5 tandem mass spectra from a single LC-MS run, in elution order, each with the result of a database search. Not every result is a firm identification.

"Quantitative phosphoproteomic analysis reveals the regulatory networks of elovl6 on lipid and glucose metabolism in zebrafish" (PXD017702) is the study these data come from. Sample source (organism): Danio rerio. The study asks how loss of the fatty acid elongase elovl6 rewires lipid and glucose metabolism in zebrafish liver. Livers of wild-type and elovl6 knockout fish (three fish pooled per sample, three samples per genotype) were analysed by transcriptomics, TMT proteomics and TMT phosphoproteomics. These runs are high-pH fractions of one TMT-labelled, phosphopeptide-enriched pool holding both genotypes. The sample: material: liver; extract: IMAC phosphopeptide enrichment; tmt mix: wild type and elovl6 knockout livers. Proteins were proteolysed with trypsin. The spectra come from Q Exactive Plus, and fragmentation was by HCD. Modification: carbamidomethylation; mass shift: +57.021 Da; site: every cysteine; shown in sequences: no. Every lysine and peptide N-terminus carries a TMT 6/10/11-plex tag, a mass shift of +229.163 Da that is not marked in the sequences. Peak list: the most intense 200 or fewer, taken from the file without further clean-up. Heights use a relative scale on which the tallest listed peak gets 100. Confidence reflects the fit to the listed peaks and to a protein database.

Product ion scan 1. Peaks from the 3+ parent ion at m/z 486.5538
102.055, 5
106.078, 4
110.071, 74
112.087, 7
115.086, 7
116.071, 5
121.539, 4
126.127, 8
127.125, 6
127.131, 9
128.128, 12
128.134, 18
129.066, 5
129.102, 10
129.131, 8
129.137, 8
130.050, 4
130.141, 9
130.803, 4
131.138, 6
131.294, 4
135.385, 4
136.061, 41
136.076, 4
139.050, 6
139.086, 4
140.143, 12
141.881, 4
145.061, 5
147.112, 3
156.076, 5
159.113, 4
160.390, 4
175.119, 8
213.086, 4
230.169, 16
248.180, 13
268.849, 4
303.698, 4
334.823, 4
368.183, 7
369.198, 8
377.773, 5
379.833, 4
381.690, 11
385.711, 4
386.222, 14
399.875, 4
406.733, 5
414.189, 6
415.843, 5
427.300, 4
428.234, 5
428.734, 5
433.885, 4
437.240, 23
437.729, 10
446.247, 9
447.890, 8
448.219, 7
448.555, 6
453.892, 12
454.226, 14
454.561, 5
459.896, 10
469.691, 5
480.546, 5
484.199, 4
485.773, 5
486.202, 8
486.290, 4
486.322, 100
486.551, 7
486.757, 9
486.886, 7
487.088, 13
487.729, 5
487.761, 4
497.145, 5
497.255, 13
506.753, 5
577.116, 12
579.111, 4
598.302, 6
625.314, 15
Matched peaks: 175.12: y(1); 369.20: y(3); 497.26: y(4); 625.31: y(5); 381.69: y(6)^2+; 484.20: b(2); 386.22: b(2)-H3PO4; 598.30: b(4)-H3PO4; 368.18: b(5)-H3PO4^2+; 453.89: prec-H3PO4^3+; 480.55: prec-H2O^3+; 486.55: prec^3+; 110.07: immonium H; 112.09: immonium R-NH3; 230.17: tag ion; 126.13: tag reporter; 127.13: tag reporter; 127.13: tag reporter; 128.13: tag reporter; 128.13: tag reporter; 129.13: tag reporter; 129.14: tag reporter; 130.14: tag reporter; 131.14: tag reporter; 454.23: prec-H3PO4^3+ M+1; 454.56: prec-H3PO4^3+ M+2; 486.89: prec^3+ M+1
Best hit: SS[Phospho]PDHQQHGR (confidence 0.60); else S[Phospho]SPDHQQHGR (confidence 0.35)
Positional isomers that this scan does not fully resolve.

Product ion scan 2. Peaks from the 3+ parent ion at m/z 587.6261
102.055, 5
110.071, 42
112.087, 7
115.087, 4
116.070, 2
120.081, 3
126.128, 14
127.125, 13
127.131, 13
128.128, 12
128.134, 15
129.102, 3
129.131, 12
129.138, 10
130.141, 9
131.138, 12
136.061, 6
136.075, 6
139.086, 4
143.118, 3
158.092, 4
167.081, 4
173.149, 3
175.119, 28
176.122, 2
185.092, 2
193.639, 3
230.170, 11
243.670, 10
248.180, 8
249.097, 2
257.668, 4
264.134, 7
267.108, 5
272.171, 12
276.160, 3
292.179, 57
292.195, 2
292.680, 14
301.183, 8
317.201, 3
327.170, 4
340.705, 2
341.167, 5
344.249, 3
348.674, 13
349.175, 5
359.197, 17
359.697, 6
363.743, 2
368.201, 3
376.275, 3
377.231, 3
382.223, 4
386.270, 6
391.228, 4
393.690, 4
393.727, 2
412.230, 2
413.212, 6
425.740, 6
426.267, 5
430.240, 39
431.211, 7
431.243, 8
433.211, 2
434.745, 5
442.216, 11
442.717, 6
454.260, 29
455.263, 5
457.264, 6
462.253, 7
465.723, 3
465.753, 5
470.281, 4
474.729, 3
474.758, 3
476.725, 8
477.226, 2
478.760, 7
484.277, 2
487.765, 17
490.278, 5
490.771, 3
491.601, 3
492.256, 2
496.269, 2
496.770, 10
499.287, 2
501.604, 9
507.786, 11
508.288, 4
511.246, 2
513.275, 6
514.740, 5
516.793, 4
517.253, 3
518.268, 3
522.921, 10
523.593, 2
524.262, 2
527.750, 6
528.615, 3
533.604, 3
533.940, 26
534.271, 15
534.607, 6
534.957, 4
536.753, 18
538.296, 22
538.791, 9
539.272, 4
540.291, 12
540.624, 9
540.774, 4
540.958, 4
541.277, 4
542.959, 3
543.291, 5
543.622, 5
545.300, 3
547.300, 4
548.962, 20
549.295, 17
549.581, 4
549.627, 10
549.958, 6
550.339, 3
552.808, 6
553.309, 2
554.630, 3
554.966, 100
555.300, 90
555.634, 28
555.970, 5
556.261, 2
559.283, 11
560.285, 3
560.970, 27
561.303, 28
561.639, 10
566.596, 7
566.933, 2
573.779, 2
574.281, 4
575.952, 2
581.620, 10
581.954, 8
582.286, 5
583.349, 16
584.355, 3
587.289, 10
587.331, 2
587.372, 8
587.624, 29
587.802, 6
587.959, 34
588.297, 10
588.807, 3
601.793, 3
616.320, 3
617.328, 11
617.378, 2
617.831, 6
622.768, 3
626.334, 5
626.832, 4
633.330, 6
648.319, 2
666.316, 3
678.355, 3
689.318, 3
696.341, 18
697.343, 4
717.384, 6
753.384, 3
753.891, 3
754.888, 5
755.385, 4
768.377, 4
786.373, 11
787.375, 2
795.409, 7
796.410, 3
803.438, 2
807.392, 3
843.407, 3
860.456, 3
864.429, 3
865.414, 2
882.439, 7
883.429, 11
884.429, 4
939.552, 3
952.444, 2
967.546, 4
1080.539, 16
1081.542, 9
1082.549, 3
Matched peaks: 175.12: y(1); 430.24: y(4); 559.28: y(5); 696.34: y(6); 348.67: y(6)^2+; 795.41: y(7); 882.44: y(8); 1080.54: y(10); 540.77: y(10)^2+; 386.27: b(1); 193.64: b(1)^2+; 257.67: b(2)^2+; 341.17: b(3)^2+; 601.79: b(8)^2+; 666.32: b(9)^2+; 158.09: y(1)-NH3; 412.23: y(4)-H2O; 413.21: y(4)-NH3; 541.28: y(5)-H2O; 864.43: y(8)-H2O; 865.41: y(8)-NH3; 433.21: y(8)-NH3^2+; 583.35: b(3)-H3PO4; 292.18: b(3)-H3PO4^2+; 340.71: b(4)-H3PO4^2+; 391.23: b(5)-H3PO4^2+; 431.21: b(5)-H2O^2+; 434.75: b(6)-H3PO4^2+; 474.73: b(6)-H2O^2+; 967.55: b(7)-H3PO4; 484.28: b(7)-H3PO4^2+; 524.26: b(7)-H2O^2+; 552.81: b(8)-H3PO4^2+; 617.33: b(9)-H3PO4^2+; 554.97: prec-H3PO4^3+; 581.62: prec-H2O^3+; 587.62: prec^3+; 167.08: internal PS-H2O; 185.09: internal PS; 249.10: internal HE-H2O; 267.11: internal HE; 102.06: immonium E; 110.07: immonium H; 112.09: immonium R-NH3; 230.17: tag ion; 126.13: tag reporter; 127.13: tag reporter; 127.13: tag reporter; 128.13: tag reporter; 128.13: tag reporter; 129.13: tag reporter; 129.14: tag reporter; 130.14: tag reporter; 131.14: tag reporter; 176.12: y(1) M+1; 292.68: b(3)-H3PO4^2+ M+1; 349.18: y(6)^2+ M+1; 431.24: y(4) M+1; 553.31: b(8)-H3PO4^2+ M+1; 555.30: prec-H3PO4^3+ M+1; 555.63: prec-H3PO4^3+ M+2; 555.97: prec-H3PO4^3+ M+3; 560.29: y(5) M+1; 581.95: prec-H2O^3+ M+1; 582.29: prec-H2O^3+ M+2; 584.36: b(3)-H3PO4 M+1; 587.96: prec^3+ M+1; 588.30: prec^3+ M+2; 617.83: b(9)-H3PO4^2+ M+1; 697.34: y(6) M+1; 796.41: y(7) M+1; 1081.54: y(10) M+1; 1082.55: y(10) M+2
Best hit: RQS[Phospho]PTSVHEPSAR (confidence 0.99)
Molecular formula: C67[13C]4H119N23[15N]O26P
Theoretical neutral mass: 1759.8570 Da
Residues whose order the peaks leave open: P4-T5, P10-A12

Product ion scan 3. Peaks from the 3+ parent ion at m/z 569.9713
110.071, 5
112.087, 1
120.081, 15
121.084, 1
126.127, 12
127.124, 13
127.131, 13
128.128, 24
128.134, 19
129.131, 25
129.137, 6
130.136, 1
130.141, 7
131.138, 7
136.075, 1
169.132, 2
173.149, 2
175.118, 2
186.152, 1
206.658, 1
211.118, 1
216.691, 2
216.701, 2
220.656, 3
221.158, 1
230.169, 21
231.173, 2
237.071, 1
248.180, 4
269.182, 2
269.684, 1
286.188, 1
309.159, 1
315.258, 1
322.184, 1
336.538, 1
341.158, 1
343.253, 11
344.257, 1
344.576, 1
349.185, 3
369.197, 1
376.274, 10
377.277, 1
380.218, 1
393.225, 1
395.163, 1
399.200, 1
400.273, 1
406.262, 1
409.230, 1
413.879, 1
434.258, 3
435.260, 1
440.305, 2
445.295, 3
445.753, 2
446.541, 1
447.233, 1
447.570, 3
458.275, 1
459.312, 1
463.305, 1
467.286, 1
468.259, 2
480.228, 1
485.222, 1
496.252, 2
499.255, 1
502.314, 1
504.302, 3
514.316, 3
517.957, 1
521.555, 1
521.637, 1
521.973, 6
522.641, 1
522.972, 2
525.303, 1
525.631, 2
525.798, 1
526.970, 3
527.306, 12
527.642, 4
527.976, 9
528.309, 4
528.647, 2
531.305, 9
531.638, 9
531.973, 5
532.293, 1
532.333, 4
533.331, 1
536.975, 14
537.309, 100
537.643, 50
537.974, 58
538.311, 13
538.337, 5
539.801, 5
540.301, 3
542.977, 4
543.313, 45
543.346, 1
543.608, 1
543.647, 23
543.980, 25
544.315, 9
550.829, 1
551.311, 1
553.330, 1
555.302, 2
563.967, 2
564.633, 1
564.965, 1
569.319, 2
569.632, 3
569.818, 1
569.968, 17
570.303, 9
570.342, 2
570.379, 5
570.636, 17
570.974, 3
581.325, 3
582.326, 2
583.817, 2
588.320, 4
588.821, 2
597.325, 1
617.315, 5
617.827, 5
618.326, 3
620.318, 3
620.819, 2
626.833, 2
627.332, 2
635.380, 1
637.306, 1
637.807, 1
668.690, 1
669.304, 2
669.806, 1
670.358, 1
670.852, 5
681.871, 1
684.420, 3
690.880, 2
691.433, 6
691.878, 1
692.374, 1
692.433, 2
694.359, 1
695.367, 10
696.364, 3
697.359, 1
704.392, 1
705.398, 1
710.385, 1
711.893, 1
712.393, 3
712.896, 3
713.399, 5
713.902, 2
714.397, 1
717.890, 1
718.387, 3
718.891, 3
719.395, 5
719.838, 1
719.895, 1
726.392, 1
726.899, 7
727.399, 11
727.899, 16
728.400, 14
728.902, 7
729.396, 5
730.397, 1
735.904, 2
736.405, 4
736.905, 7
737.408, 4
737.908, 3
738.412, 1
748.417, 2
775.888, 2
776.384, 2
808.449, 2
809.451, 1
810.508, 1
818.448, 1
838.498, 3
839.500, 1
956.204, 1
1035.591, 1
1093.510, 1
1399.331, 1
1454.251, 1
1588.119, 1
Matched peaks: 376.27: y(1); 463.31: y(2); 434.26: b(2); 581.33: b(3); 695.37: b(4); 808.45: b(5); 539.80: b(7)^2+; 445.30: y(2)-H2O; 458.28: y(6)-H3PO4^2+; 617.83: b(9)-H3PO4^2+; 406.26: a(2); 553.33: a(3); 537.31: prec-H3PO4^3+; 563.97: prec-H2O^3+; 569.97: prec^3+; 112.09: immonium R-NH3; 120.08: immonium F; 230.17: tag ion; 126.13: tag reporter; 127.12: tag reporter; 127.13: tag reporter; 128.13: tag reporter; 128.13: tag reporter; 129.13: tag reporter; 129.14: tag reporter; 130.14: tag reporter; 130.14: tag reporter; 131.14: tag reporter; 121.08: immonium F M+1; 231.17: tag ion M+1; 377.28: y(1) M+1; 435.26: b(2) M+1; 537.64: prec-H3PO4^3+ M+1; 537.97: prec-H3PO4^3+ M+2; 538.31: prec-H3PO4^3+ M+3; 540.30: b(7)^2+ M+1; 570.30: prec^3+ M+1; 570.64: prec^3+ M+2; 570.97: prec^3+ M+3; 582.33: b(3) M+1; 618.33: b(9)-H3PO4^2+ M+1; 809.45: b(5) M+1
Best hit: GFFNLNRS[Phospho]SK (confidence 0.85); else GFFNLNRSS[Phospho]K (confidence 0.10)
Positional isomers that this scan does not fully resolve.
Molecular formula: C68[13C]8H121N18[15N]2O22P
Theoretical neutral mass: 1706.8911 Da
Residues whose order the peaks leave open: G1-F2, N6-R7

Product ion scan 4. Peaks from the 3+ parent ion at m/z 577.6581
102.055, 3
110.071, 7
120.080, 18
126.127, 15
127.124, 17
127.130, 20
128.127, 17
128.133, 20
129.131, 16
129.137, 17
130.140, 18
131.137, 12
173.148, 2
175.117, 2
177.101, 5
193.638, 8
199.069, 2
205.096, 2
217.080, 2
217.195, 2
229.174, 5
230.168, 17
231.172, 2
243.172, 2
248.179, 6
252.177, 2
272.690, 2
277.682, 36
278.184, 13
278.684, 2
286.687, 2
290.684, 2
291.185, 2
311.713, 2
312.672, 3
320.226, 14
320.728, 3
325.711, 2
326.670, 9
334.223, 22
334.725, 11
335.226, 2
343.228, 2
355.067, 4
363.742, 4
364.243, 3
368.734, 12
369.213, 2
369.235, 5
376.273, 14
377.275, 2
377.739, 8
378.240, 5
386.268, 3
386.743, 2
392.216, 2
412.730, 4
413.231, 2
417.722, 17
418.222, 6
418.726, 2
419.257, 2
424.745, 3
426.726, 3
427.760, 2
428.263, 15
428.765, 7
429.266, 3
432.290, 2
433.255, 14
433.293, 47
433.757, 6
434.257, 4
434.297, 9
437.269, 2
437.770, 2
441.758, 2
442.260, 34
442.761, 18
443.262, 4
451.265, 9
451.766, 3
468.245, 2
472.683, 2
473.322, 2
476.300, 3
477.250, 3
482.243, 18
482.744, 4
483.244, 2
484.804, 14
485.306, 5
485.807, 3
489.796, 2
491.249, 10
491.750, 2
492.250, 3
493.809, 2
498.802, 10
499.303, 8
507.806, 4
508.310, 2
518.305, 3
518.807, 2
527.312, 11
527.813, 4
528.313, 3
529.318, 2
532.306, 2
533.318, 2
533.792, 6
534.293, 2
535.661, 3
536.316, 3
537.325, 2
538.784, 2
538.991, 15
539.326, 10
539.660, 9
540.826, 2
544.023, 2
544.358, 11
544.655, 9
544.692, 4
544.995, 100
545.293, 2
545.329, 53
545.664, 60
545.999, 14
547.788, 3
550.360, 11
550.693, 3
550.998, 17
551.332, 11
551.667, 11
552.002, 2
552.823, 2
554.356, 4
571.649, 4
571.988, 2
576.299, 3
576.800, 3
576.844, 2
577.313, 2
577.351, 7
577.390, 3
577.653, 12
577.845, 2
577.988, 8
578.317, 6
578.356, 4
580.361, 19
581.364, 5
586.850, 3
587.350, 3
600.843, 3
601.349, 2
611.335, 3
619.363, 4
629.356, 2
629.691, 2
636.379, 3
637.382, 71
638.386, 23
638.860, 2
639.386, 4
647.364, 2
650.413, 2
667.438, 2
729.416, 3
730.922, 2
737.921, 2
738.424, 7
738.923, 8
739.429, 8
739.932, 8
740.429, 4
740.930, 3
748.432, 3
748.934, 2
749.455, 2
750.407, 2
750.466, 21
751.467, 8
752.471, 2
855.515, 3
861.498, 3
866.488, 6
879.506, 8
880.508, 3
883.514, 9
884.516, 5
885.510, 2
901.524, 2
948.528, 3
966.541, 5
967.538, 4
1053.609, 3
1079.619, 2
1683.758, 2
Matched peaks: 376.27: y(1); 433.29: y(2); 580.36: y(3); 290.68: y(3)^2+; 637.38: y(4); 750.47: y(5); 879.51: y(6); 966.54: y(7); 1079.62: y(8); 386.27: b(1); 193.64: b(1)^2+; 243.17: b(2)^2+; 326.67: b(3)^2+; 426.73: b(5)^2+; 491.25: b(6)^2+; 547.79: b(7)^2+; 861.50: y(6)-H2O; 948.53: y(7)-H2O; 554.36: b(3)-H3PO4; 277.68: b(3)-H3PO4^2+; 667.44: b(4)-H3PO4; 334.22: b(4)-H3PO4^2+; 377.74: b(5)-H3PO4^2+; 417.72: b(5)-H2O^2+; 883.51: b(6)-H3PO4; 442.26: b(6)-H3PO4^2+; 482.24: b(6)-H2O^2+; 498.80: b(7)-H3PO4^2+; 538.78: b(7)-H2O^2+; 1053.61: b(8)-H3PO4; 527.31: b(8)-H3PO4^2+; 600.84: b(9)-H3PO4^2+; 629.36: b(10)-H3PO4^2+; 545.00: prec-H3PO4^3+; 571.65: prec-H2O^3+; 577.65: prec^3+; 177.10: internal GF-CO; 199.07: internal SE-H2O; 205.10: internal GF; 217.08: internal SE; 102.06: immonium E; 120.08: immonium F; 230.17: tag ion; 126.13: tag reporter; 127.12: tag reporter; 127.13: tag reporter; 128.13: tag reporter; 128.13: tag reporter; 129.13: tag reporter; 129.14: tag reporter; 130.14: tag reporter; 131.14: tag reporter; 231.17: tag ion M+1; 278.18: b(3)-H3PO4^2+ M+1; 278.68: b(3)-H3PO4^2+ M+2; 291.19: y(3)^2+ M+1; 334.73: b(4)-H3PO4^2+ M+1; 335.23: b(4)-H3PO4^2+ M+2; 377.28: y(1) M+1; 378.24: b(5)-H3PO4^2+ M+1; 418.22: b(5)-H2O^2+ M+1; 418.73: b(5)-H2O^2+ M+2; 434.30: y(2) M+1; 442.76: b(6)-H3PO4^2+ M+1; 443.26: b(6)-H3PO4^2+ M+2; 482.74: b(6)-H2O^2+ M+1; 483.24: b(6)-H2O^2+ M+2; 491.75: b(6)^2+ M+1; 499.30: b(7)-H3PO4^2+ M+1; 527.81: b(8)-H3PO4^2+ M+1; 528.31: b(8)-H3PO4^2+ M+2; 545.33: prec-H3PO4^3+ M+1; 545.66: prec-H3PO4^3+ M+2; 546.00: prec-H3PO4^3+ M+3; 571.99: prec-H2O^3+ M+1; 577.99: prec^3+ M+1; 581.36: y(3) M+1; 601.35: b(9)-H3PO4^2+ M+1; 638.39: y(4) M+1; 639.39: y(4) M+2; 751.47: y(5) M+1; 752.47: y(5) M+2; 880.51: y(6) M+1; 884.52: b(6)-H3PO4 M+1; 967.54: y(7) M+1
Best hit: RVS[Phospho]LSEIGFGK (confidence 0.99)
Molecular formula: C69[13C]8H130N17[15N]2O23P
Theoretical neutral mass: 1729.9534 Da
Residues whose order the peaks leave open: none

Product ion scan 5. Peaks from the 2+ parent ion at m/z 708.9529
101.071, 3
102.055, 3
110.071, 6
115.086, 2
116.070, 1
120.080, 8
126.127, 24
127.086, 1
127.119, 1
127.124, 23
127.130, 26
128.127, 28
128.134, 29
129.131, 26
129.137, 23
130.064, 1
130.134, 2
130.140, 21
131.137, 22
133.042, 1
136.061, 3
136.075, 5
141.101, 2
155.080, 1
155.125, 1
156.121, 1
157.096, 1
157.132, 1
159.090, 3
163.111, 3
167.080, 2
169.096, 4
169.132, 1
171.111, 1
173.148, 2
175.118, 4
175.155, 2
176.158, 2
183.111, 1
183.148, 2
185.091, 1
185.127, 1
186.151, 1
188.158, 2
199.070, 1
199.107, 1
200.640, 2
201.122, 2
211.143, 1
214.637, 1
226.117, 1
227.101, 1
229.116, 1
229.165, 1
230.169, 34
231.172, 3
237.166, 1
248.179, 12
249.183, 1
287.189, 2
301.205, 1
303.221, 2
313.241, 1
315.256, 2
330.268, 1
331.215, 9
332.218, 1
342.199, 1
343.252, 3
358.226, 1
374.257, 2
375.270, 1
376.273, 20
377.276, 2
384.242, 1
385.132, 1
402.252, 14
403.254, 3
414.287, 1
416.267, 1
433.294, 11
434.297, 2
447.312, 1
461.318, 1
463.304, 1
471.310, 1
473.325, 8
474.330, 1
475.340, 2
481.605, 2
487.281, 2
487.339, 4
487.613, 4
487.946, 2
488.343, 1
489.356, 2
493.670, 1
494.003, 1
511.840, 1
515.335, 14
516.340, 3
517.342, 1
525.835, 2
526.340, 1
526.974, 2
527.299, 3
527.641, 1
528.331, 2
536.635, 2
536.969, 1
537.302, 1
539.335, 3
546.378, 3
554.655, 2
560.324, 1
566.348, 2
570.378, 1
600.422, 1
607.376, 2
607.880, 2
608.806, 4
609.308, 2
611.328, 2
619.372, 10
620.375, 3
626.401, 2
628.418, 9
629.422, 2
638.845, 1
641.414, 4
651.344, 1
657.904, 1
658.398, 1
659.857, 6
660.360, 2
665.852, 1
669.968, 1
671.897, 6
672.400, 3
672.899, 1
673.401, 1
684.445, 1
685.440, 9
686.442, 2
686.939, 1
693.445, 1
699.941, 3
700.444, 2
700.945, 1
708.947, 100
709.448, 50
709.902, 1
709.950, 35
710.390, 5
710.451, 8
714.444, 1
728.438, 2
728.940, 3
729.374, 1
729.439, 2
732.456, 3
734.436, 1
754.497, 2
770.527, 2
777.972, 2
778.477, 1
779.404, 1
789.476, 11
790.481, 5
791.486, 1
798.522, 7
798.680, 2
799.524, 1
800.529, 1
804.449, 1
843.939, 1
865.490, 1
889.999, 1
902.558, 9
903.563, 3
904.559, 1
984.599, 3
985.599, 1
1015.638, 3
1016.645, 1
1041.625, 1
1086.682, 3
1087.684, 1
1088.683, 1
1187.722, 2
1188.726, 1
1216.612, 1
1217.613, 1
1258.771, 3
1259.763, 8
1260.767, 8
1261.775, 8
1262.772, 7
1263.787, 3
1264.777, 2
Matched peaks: 376.27: y(1); 433.29: y(2); 619.37: y(3); 732.46: y(4); 789.48: y(5); 902.56: y(6); 1015.64: y(7); 1086.68: y(8); 331.22: b(1); 402.25: b(2); 515.34: b(3); 628.42: b(4); 685.44: b(5); 798.52: b(6); 984.60: b(7); 1041.63: b(8); 416.27: y(2)-NH3; 714.44: y(4)-H2O; 384.24: b(2)-H2O; 303.22: a(1); 374.26: a(2); 487.34: a(3); 600.42: a(4); 770.53: a(6); 699.94: prec-H2O^2+; 708.95: prec^2+; 159.09: immonium W; 230.17: tag ion; 126.13: tag reporter; 127.12: tag reporter; 127.12: tag reporter; 127.13: tag reporter; 128.13: tag reporter; 128.13: tag reporter; 129.13: tag reporter; 129.14: tag reporter; 130.13: tag reporter; 130.14: tag reporter; 131.14: tag reporter; 231.17: tag ion M+1; 332.22: b(1) M+1; 377.28: y(1) M+1; 403.25: b(2) M+1; 434.30: y(2) M+1; 488.34: a(3) M+1; 516.34: b(3) M+1; 517.34: b(3) M+2; 620.38: y(3) M+1; 629.42: b(4) M+1; 686.44: b(5) M+1; 700.44: prec-H2O^2+ M+1; 700.95: prec-H2O^2+ M+2; 709.45: prec^2+ M+1; 709.95: prec^2+ M+2; 710.45: prec^2+ M+3; 790.48: y(5) M+1; 791.49: y(5) M+2; 799.52: b(6) M+1; 800.53: b(6) M+2; 903.56: y(6) M+1; 904.56: y(6) M+2; 985.60: b(7) M+1; 1016.65: y(7) M+1; 1087.68: y(8) M+1; 1088.68: y(8) M+2
Best hit: TAILGLWGK (confidence 0.99)
Molecular formula: C62[13C]8H115N13[15N]2O15
Theoretical neutral mass: 1415.8906 Da
Residues whose order the peaks leave open: none